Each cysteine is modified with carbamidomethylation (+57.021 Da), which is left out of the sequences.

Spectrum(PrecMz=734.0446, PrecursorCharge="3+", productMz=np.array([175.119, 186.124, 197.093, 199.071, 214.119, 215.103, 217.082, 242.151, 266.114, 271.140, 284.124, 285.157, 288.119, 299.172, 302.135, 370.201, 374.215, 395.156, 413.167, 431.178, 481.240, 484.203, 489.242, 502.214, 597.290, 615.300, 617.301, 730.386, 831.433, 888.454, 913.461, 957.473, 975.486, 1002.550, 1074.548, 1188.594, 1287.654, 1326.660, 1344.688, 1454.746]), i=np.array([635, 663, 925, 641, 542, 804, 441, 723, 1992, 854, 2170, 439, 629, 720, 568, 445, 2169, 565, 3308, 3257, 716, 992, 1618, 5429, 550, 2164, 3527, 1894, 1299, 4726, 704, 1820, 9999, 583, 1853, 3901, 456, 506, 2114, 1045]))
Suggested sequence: [+42.0106]-ATSEAILQGVNVSGTIQDAQR
Probability correct: 99%
Competing matches: none
Chemical formula: C91H154N28O35
Calculated monoisotopic mass: 2199.1131 Da
Mass error: -0.5 ppm
Matched intensity: 93%
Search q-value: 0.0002
Organism: Verticillium dahliae
Precursor neutral mass: 2199.112 Da
Labelled peaks:
m/z 175.119: y1
m/z 374.215: y3
m/z 489.242: y4
m/z 617.301: y5
m/z 730.386: y6
m/z 831.433: y7
m/z 888.454: y8
m/z 975.486: y9
m/z 1074.548: y10
m/z 1188.594: y11
m/z 1287.654: y12
m/z 1344.688: y13
m/z 215.103: b2
m/z 302.135: b3
m/z 431.178: b4
m/z 502.214: b5
m/z 615.300: b6
m/z 913.461: b9
m/z 957.473: y9-H2O
m/z 1454.746: y14-H2O
m/z 197.093: b2-H2O
m/z 284.124: b3-H2O
m/z 413.167: b4-H2O
m/z 484.203: b5-H2O
m/z 597.290: b6-H2O
m/z 186.124: int. VN-CO
m/z 199.071: int. SE-H2O
m/z 214.119: int. VN
m/z 217.082: int. SE
m/z 242.151: int. LQ
m/z 271.140: int. GVN
m/z 285.157: int. QGV
m/z 288.119: int. SEA
m/z 299.172: int. LQG

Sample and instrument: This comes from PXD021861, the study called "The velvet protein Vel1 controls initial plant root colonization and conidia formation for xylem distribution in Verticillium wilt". Taxon: Verticillium dahliae JR2. Conditions of this sample: strain: JR2; material: mycelium; medium: potato dextrose medium; time: 72 h growth; extract: GFP-Trap affinity pull-down. Proteolysis: trypsin. The instrument was Q Exactive HF. Peaks come from MaxQuant's processed lists, in which most multiply charged fragments are given as 1+.